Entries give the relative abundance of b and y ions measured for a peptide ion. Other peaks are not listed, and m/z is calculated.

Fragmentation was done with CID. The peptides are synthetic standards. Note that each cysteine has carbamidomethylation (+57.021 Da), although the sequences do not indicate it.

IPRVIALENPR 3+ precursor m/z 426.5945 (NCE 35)
moz=136.589 height=4 id=y2^2+
moz=175.119 height=14 id=y1
moz=193.611 height=11 id=y3^2+
moz=211.144 height=12 id=b2
moz=233.660 height=4 id=b4^2+
moz=258.132 height=50 id=y4^2+
moz=272.172 height=267 id=y2
moz=290.202 height=244 id=b5^2+
moz=314.674 height=465 id=y5^2+
moz=325.721 height=250 id=b6^2+
moz=350.193 height=467 id=y6^2+
moz=382.263 height=325 id=b7^2+
moz=386.215 height=611 id=y3
moz=406.735 height=14 id=y7^2+
moz=446.784 height=336 id=b8^2+
moz=456.269 height=7 id=y8^2+
moz=466.314 height=106 id=b4
moz=503.806 height=140 id=b9^2+
moz=515.257 height=999 id=y4
moz=534.320 height=88 id=y9^2+
moz=552.332 height=6 id=b10^2+
moz=579.398 height=590 id=b5
moz=582.846 height=724 id=y10^2+
moz=628.341 height=322 id=y5
moz=650.435 height=750 id=b6
moz=699.378 height=190 id=y6
moz=763.519 height=102 id=b7
moz=812.462 height=1 id=y7
moz=892.561 height=12 id=b8
moz=911.531 height=1 id=y8
moz=1006.604 height=2 id=b9

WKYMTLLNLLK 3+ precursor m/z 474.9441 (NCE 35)
moz=147.113 height=31 id=y1
moz=158.094 height=5 id=b2^2+
moz=187.144 height=16 id=y3^2+
moz=244.166 height=10 id=y4^2+
moz=260.197 height=65 id=y2
moz=300.708 height=209 id=y5^2+
moz=305.146 height=7 id=b4^2+
moz=315.182 height=20 id=b2
moz=355.670 height=164 id=b5^2+
moz=357.250 height=231 id=y6^2+
moz=373.281 height=69 id=y3
moz=407.773 height=58 id=y7^2+
moz=412.212 height=353 id=b6^2+
moz=478.245 height=1 id=b3
moz=487.324 height=452 id=y4
moz=525.776 height=24 id=b8^2+
moz=554.825 height=35 id=y9^2+
moz=582.318 height=52 id=b9^2+
moz=600.408 height=999 id=y5
moz=609.285 height=49 id=b4
moz=618.873 height=89 id=y10^2+
moz=638.860 height=88 id=b10^2+
moz=710.333 height=164 id=b5
moz=713.492 height=295 id=y6
moz=814.540 height=69 id=y7
moz=823.417 height=139 id=b6
moz=936.501 height=9 id=b7
moz=945.580 height=3 id=y8
moz=1050.544 height=2 id=b8
moz=1108.643 height=1 id=y9
moz=1163.628 height=4 id=b9

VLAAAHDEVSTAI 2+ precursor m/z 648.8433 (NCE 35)
moz=203.139 height=64 id=y2
moz=213.160 height=14 id=b2
moz=284.197 height=10 id=b3
moz=304.187 height=45 id=y3
moz=355.234 height=31 id=b4
moz=391.219 height=139 id=y4
moz=404.203 height=6 id=b8^2+
moz=426.271 height=25 id=b5
moz=436.211 height=2 id=y8^2+
moz=453.738 height=35 id=b9^2+
moz=490.287 height=36 id=y5
moz=497.254 height=22 id=b10^2+
moz=507.249 height=5 id=y10^2+
moz=542.767 height=46 id=y11^2+
moz=547.777 height=193 id=b11^2+
moz=563.330 height=16 id=b6
moz=583.296 height=999 id=b12^2+
moz=599.309 height=11 id=y12^2+
moz=619.330 height=12 id=y6
moz=678.357 height=8 id=b7
moz=734.357 height=3 id=y7
moz=807.400 height=85 id=b8
moz=871.416 height=9 id=y8
moz=906.468 height=499 id=b9
moz=942.453 height=15 id=y9
moz=993.500 height=156 id=b10
moz=1013.490 height=10 id=y10
moz=1084.527 height=37 id=y11
moz=1094.548 height=213 id=b11
moz=1165.585 height=71 id=b12

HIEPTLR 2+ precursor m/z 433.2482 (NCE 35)
moz=175.119 height=30 id=y1
moz=251.150 height=407 id=b2
moz=288.203 height=5 id=y2
moz=364.719 height=4 id=y6^2+
moz=380.193 height=59 id=b3
moz=389.251 height=4 id=y3
moz=486.303 height=322 id=y4
moz=578.293 height=9 id=b5
moz=615.346 height=999 id=y5
moz=691.377 height=36 id=b6
moz=728.430 height=317 id=y6

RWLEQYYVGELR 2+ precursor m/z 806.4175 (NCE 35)
moz=288.203 height=380 id=y2
moz=343.188 height=16 id=b2
moz=417.246 height=5 id=y3
moz=450.235 height=1 id=y7^2+
moz=456.272 height=27 id=b3
moz=474.267 height=37 id=y4
moz=514.264 height=2 id=y8^2+
moz=520.253 height=14 id=b7^2+
moz=573.336 height=38 id=y5
moz=585.314 height=271 id=b4
moz=598.298 height=19 id=b9^2+
moz=635.327 height=5 id=y10^2+
moz=662.820 height=12 id=b10^2+
moz=713.373 height=54 id=b5
moz=719.362 height=32 id=b11^2+
moz=728.367 height=8 id=y11^2+
moz=736.399 height=62 id=y6
moz=876.436 height=88 id=b6
moz=899.462 height=76 id=y7
moz=1027.521 height=352 id=y8
moz=1039.500 height=144 id=b7
moz=1138.568 height=252 id=b8
moz=1156.563 height=86 id=y9
moz=1195.589 height=97 id=b9
moz=1269.647 height=111 id=y10
moz=1324.632 height=999 id=b10
moz=1437.716 height=167 id=b11
moz=1455.727 height=278 id=y11

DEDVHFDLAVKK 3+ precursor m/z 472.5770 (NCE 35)
moz=147.113 height=13 id=y1
moz=223.160 height=12 id=y4^2+
moz=245.077 height=212 id=b2
moz=275.208 height=15 id=y2
moz=279.702 height=152 id=y5^2+
moz=298.619 height=4 id=b5^2+
moz=337.216 height=5 id=y6^2+
moz=360.104 height=64 id=b3
moz=372.153 height=5 id=b6^2+
moz=374.276 height=71 id=y3
moz=410.750 height=34 id=y7^2+
moz=429.667 height=36 id=b7^2+
moz=445.313 height=95 id=y4
moz=459.172 height=13 id=b4
moz=479.279 height=51 id=y8^2+
moz=486.209 height=11 id=b8^2+
moz=521.727 height=20 id=b9^2+
moz=528.814 height=243 id=y9^2+
moz=558.397 height=48 id=y5
moz=571.262 height=4 id=b10^2+
moz=586.327 height=999 id=y10^2+
moz=596.231 height=21 id=b5
moz=635.309 height=12 id=b11^2+
moz=650.848 height=49 id=y11^2+
moz=673.424 height=19 id=y6
moz=743.299 height=5 id=b6
moz=820.493 height=30 id=y7
moz=858.326 height=63 id=b7
moz=957.552 height=2 id=y8
moz=971.411 height=15 id=b8
moz=1042.448 height=7 id=b9
moz=1141.516 height=18 id=b10

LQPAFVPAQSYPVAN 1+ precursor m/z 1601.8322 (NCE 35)
moz=557.308 height=6 id=b5
moz=656.377 height=77 id=b6
moz=753.429 height=7 id=b7
moz=778.373 height=15 id=y7
moz=824.466 height=21 id=b8
moz=946.463 height=914 id=y9
moz=952.525 height=106 id=b9
moz=1039.557 height=102 id=b10
moz=1045.531 height=132 id=y10
moz=1192.600 height=37 id=y11
moz=1202.620 height=520 id=b11
moz=1299.673 height=7 id=b12
moz=1360.690 height=999 id=y13
moz=1398.742 height=114 id=b13
moz=1469.779 height=142 id=b14
moz=1488.748 height=8 id=y14